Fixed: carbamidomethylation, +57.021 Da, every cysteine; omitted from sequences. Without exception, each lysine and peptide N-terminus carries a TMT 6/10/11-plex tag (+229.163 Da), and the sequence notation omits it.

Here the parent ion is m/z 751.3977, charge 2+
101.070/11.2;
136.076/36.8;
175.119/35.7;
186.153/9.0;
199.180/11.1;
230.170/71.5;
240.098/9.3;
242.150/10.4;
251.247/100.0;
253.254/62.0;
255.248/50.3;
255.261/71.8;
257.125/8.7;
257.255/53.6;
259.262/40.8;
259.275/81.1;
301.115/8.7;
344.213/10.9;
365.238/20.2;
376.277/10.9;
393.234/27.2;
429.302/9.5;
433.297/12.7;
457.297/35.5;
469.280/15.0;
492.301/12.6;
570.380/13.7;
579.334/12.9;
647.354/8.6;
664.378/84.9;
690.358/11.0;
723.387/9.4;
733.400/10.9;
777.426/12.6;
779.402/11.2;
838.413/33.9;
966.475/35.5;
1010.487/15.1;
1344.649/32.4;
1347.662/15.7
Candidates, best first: {"YVSSGN(deam)QVYVR": "near certain, 99%"}
Formula: C64[13C]4H105N16[15N]O21
Matched intensity: 38%
Order taken from the database: S4-G5, V8-V10
Peak assignments: 175.119 = y1 | 664.378 = y5 | 779.402 = y6 | 1010.487 = y9 | 393.234 = b1 | 492.301 = b2 | 579.334 = b3 | 723.387 = b5 | 838.413 = b6 | 966.475 = b7 | 647.354 = y5-NH3 | 365.238 = a1 | 301.115 = internal-GN(deam)Q | 101.070 = imm. Q | 136.076 = imm. Y | 230.170 = intact tag

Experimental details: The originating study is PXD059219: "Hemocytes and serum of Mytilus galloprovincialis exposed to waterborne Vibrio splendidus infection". The biological material was derived from Mytilus galloprovincialis. Sample details: run type: fraction series; material: hemocytes; tmt mix: 5 control and 5 Vibrio splendidus infected pools; fraction: high pH fraction 3. Enzyme used for proteolysis: trypsin. Which instrument? LTQ Orbitrap Elite.